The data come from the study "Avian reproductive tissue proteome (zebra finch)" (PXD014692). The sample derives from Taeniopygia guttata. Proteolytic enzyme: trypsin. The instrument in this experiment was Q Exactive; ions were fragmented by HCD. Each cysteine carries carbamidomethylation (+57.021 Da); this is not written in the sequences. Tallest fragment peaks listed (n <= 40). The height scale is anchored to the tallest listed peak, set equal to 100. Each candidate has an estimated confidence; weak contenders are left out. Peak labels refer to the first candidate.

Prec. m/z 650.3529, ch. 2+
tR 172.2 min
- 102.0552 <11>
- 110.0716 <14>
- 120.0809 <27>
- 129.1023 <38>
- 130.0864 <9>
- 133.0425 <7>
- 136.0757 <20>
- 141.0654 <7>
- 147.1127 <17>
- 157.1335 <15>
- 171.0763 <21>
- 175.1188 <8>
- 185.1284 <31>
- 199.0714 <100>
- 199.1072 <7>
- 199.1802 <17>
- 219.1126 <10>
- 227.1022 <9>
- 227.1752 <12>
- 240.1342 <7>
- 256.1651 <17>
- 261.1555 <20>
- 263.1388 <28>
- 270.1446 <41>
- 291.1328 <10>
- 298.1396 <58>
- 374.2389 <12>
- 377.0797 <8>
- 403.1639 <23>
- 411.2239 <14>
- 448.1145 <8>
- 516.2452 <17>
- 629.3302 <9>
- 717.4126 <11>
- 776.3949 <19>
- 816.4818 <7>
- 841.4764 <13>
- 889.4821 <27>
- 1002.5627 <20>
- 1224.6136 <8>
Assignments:
| m/z | ion |
|---|---|
| 147.1127 | y(1) +K |
| 261.1555 | y(2) +N |
| 374.2389 | y(3) +I |
| 776.3949 | y(6) +CEL |
| 889.4821 | y(7) +L |
| 1002.5627 | y(8) +I |
| 199.0714 | b(2) +(+26)-DG |
| 298.1396 | b(3) +V |
| 411.2239 | b(4) +I |
| 129.1023 | y(1)-H2O |
| 130.0864 | y(1)-NH3 |
| 171.0763 | a(2) |
| 270.1446 | a(3) |
| 199.1802 | internal-IL-CO |
| 227.1752 | internal-IL |
| 403.1639 | internal-LCE |
| 516.2452 | internal-ILCE |
| 102.0552 | immonium E |
| 133.0425 | immonium C(cam) |
Peptide call: (+26)-DGVILCELINK - fairly high, 85%
Calculated monoisotopic mass: 1298.6904 Da
Share of listed intensity explained: 64%
Bonds covered: 7 of 10
Taxon: Taeniopygia guttata
Neutral mass: 1298.691 Da
Residues whose order the peaks leave open: D1-G2, C6-L8